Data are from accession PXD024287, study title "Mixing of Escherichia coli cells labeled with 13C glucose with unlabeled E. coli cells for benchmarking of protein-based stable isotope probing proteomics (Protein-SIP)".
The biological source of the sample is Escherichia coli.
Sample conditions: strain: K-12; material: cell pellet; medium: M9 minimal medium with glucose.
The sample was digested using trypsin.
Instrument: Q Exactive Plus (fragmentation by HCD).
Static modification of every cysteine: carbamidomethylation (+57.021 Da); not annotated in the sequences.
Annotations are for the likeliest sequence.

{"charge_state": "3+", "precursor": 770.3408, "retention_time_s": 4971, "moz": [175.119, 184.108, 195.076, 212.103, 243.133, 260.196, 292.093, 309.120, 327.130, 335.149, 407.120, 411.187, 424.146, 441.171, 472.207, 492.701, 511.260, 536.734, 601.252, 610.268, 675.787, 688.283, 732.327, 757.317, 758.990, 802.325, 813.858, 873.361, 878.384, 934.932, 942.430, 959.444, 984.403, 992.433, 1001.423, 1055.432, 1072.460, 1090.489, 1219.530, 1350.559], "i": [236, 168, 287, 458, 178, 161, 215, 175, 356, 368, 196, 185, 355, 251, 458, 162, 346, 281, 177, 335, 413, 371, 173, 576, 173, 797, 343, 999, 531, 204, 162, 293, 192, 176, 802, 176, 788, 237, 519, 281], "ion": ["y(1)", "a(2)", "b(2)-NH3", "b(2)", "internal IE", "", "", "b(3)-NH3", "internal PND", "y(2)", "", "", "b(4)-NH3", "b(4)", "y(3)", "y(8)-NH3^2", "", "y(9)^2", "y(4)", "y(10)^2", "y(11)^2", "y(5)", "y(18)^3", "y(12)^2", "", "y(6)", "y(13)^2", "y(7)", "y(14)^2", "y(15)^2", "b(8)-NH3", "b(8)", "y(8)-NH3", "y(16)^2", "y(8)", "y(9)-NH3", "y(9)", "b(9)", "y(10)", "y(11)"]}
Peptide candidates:
  NPNDIELYMFAQANSEHCR - 99%
Chemical formula: C97H145N29O33S2
Calculated mass: 2308.0001 Da
Error: +0.2 ppm
Explained intensity: 91%
Cleavages seen: 18 of 18
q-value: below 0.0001
Organism: Escherichia coli
Observed mass: 2308.001 Da
Stretches of unproven order: none